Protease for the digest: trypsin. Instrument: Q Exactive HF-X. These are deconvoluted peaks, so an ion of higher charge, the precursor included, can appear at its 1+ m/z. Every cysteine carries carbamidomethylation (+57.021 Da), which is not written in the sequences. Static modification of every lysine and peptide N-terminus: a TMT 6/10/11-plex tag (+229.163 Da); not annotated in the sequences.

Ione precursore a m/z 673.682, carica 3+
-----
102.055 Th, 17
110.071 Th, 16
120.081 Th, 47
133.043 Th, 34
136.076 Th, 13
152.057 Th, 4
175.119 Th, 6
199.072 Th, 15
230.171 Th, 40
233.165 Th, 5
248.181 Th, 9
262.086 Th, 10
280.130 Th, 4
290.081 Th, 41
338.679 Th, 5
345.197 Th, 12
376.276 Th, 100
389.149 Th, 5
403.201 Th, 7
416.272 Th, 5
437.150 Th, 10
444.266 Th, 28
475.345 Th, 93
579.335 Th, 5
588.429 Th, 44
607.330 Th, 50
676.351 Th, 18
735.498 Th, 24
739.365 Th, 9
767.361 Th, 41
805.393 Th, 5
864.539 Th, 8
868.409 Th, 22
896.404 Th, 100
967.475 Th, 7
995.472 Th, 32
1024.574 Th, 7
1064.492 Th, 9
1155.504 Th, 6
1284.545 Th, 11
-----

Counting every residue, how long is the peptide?
12 residues in total.

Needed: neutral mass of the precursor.
It is 2018.024 Da, since (m/z − 1.00728) × 3 gives that value.

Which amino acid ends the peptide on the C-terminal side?
That is lysine (K).

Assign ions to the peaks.
  376.276 y1+ +K
  475.345 y2+ +V
  588.429 y3+ +L
  735.498 y4+ +F
  864.539 y5+ +E
  1024.574 y6+ +C
  345.197 b1+ +D
  444.266 b2+ +V
  607.330 b3+ +Y
  767.361 b4+ +C
  896.404 b5+ +E
  995.472 b6+ +V
  1155.504 b7+ +C
  1284.545 b8+ +E
  416.272 a2+
  579.335 a3+
  739.365 a4+
  868.409 a5+
  967.475 a6+
  262.086 internal-CE-CO
  290.081 internal-CE
  389.149 internal-CEV
  437.150 internal-CEF
  102.055 E immonium
  120.081 F immonium
  133.043 C(cam) immonium
  136.076 Y immonium
  230.171 intact tag

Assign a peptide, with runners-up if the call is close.
DVYCEVCEFLVK, 99%